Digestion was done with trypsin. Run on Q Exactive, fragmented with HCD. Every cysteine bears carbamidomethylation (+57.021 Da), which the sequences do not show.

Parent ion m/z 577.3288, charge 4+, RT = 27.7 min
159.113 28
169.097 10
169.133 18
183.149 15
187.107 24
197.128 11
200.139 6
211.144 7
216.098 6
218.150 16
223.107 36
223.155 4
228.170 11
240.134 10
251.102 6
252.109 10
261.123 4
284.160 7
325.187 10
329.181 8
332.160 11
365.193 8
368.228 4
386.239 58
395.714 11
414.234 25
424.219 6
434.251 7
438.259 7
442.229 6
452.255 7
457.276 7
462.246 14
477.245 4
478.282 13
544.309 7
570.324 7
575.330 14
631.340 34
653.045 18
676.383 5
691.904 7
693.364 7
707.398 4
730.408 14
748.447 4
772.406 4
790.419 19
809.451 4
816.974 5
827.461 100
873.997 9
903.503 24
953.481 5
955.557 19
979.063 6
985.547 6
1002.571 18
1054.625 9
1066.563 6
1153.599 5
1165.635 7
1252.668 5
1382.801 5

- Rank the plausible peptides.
  VSYPINHITNIVKPVSSAPAAK 99%

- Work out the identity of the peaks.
  218.150 y2, 386.239 y4, 457.276 y5, 544.309 y6, 631.340 y7, 730.408 y8, 827.461 y9, 414.234 y9²⁺, 955.557 y10, 478.282 y10²⁺, 1054.625 y11, 1382.801 y14, 691.904 y14²⁺, 748.447 y15²⁺, 816.974 y16²⁺, 873.997 y17²⁺, 979.063 y19²⁺, 653.045 y19³⁺, 707.398 y20³⁺, 187.107 b2, 1252.668 b11, 200.139 y2-H2O, 368.228 y4-H2O, 809.451 y9-H2O, 169.097 b2-H2O, 332.160 b3-H2O, 159.113 a2, 169.133 internal-PV-CO, 183.149 internal-PI-CO, 197.128 internal-PV, 211.144 internal-PI, 216.098 internal-TN, 223.107 internal-SY-CO, 228.170 internal-VK, 240.134 internal-APA, 251.102 internal-SY, 252.109 internal-NH, 261.123 internal-YP, 284.160 internal-PVS, 325.187 internal-PIN, 329.181 internal-ITN, 365.193 internal-INH, 442.229 internal-PVSSA, 462.246 internal-PINH, 575.330 internal-PINHI

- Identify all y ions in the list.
  y2, y4, y5, y6, y7, y8, y9, y10, y11, y14, y15, y16, y17, y19 and y20.

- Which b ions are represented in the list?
  b2 and b11.

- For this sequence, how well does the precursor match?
  From the calculated m/z, 577.3271, an error of +2.9 ppm follows.